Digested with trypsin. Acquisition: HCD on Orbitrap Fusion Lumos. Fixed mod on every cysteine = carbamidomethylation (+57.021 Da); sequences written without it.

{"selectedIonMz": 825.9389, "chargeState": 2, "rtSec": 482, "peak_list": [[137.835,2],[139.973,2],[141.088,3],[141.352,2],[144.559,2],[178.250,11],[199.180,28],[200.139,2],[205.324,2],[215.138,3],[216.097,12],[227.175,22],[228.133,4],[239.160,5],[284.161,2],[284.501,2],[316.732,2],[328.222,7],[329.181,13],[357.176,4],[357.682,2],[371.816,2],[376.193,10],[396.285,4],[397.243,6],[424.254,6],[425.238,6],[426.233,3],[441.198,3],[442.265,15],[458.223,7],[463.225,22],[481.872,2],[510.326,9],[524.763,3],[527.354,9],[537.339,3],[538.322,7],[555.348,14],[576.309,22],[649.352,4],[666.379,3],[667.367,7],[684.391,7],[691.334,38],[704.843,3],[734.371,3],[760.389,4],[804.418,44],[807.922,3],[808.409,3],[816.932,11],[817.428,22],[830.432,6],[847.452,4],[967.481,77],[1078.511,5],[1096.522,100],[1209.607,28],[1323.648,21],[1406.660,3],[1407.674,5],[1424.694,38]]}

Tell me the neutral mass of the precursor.
1649.863 Da, the result of (m/z minus 1.00728) times 2.

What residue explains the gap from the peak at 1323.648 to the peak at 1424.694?
Here the gap is 101.046, a match for threonine (T) with its residue mass of 101.048.

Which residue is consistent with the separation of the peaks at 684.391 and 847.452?
Gap 163.061: tyrosine (Y), residue mass 163.063.

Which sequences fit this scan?
LLTNLEYLDLSSNR - 0.99

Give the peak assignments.
a2 199.18, internal NL-CO 200.14, internal LT 215.14, internal TN 216.10, b2 227.18, internal NL 228.13, b3 328.22, internal LTN 329.18, internal NLE 357.18, y3 376.19, b4-H2O 424.25, b4-NH3 425.24, b4 442.27, internal TNLE 458.22, y4 463.23, a5 527.35, b5-H2O 537.34, b5-NH3 538.32, b5 555.35, y5 576.31, b6-H2O 666.38, b6-NH3 667.37, b6 684.39, y6 691.33, y13-H2O^2+ 760.39, y7 804.42, parent-H2O^2+ 816.93, parent-NH3^2+ 817.43, b7-NH3 830.43, b7 847.45, y8 967.48, y9-H2O 1078.51, y9 1096.52, y10 1209.61, y11 1323.65, y12-NH3 1407.67, y12 1424.69